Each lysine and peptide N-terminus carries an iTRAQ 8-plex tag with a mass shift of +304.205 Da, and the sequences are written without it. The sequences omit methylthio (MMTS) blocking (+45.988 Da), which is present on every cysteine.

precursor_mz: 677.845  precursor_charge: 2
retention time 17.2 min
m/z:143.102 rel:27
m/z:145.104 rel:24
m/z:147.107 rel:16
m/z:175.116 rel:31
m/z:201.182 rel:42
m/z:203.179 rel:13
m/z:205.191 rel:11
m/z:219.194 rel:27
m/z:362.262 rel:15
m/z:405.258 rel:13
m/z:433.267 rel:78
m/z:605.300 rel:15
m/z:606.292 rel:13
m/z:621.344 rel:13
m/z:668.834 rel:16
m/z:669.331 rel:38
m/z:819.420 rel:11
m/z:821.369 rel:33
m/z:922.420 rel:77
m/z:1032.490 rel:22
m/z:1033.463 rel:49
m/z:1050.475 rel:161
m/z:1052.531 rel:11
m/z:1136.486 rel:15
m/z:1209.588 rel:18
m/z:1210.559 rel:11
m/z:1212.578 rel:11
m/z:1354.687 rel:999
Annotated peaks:
| m/z | ion |
|---|---|
| 175.116 | y1 |
| 433.267 | b1 |
| 605.300 | y5 |
| 621.344 | b3 |
| 668.834 | precursor-H2O^2+ |
| 669.331 | precursor-NH3^2+ |
| 819.420 | b5-H2O |
| 821.369 | y7 |
| 922.420 | y8 |
| 1052.531 | b7 |
Suggested sequence: QTSESTNQR, probability 99%
Molecular formula: C46[13C]7H91N18[15N]O22; Share of listed intensity explained: 18%; Bond coverage: 6 of 8; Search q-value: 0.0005; Residues whose order the peaks leave open: S5-N7

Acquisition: Source organism: Homo sapiens. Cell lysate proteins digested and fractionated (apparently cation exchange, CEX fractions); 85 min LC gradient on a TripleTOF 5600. The sample: strain: Calu-3; material: cells. Proteins were proteolysed with trypsin. For these measurements the instrument was TripleTOF 5600.